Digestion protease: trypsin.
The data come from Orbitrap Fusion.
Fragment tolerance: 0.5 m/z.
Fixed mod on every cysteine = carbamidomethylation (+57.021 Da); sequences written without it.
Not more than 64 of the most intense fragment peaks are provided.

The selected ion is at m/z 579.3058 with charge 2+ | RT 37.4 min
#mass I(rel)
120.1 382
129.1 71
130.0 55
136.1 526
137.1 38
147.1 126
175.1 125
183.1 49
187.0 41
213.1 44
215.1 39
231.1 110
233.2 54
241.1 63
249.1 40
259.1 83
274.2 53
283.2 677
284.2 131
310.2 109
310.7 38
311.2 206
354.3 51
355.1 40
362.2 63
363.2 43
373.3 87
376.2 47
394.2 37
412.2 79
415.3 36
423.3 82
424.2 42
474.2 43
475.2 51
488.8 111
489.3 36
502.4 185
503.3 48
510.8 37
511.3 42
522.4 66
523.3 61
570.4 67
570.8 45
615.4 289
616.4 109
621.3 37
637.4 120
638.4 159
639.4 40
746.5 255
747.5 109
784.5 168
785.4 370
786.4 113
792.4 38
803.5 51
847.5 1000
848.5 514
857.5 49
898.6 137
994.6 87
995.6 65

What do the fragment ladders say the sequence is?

The precursor m/z of 579.3058 at charge 2+ translates to a neutral mass of 1156.597 Da.

Reading the y ions from the C-terminus, with water plus a proton (19.018) as the start:
y1 175.1: +156.1 = R
y2 274.2: +99.1 = V
y3 373.3: +99.1 = V
y4 502.4: +129.1 = E
y5 615.4: +113.0 = L/I
y6 746.5: +131.1 = M
y7 847.5: +101.0 = T
y8 994.6: +147.1 = F
Going from the last y ion to the whole peptide (MH+): 163.0 = Y

b ladder from the N-terminus, baseline proton = 1.007:
b2 311.2: +310.2 = tentatively F + Y, or M(+15.99) + Y, order unknown
b3 412.2: +101.0 = T
b ion 785.4: +373.2 = residues not identified by this step
The whole peptide (MH+ - H2O) lies 354.2 above the last b ion, matching residues not identified by this step

Match = YFTMLEVVR, mass (calc.) = 1156.595 Da. Telling L from I takes more than these masses.

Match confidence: 0.99
Explained peaks: y1 = 175.1, y2 = 274.2, y3 = 373.3, y4 = 502.4, y5 = 615.4, y6 = 746.5, y7 = 847.5, y8 = 994.6, b2 = 311.2, b3 = 412.2, b6 = 785.4, y8-H2O(2+) = 488.8, b3-H2O = 394.2, b5-H2O = 638.4, a2 = 283.2, p-H2O(2+) = 570.4, F immonium = 120.1, y4+i = 503.3, y5+i = 616.4, b5-H2O+i = 639.4, y6+i = 747.5, b6+i = 786.4, y7+i = 848.5, y8+i = 995.6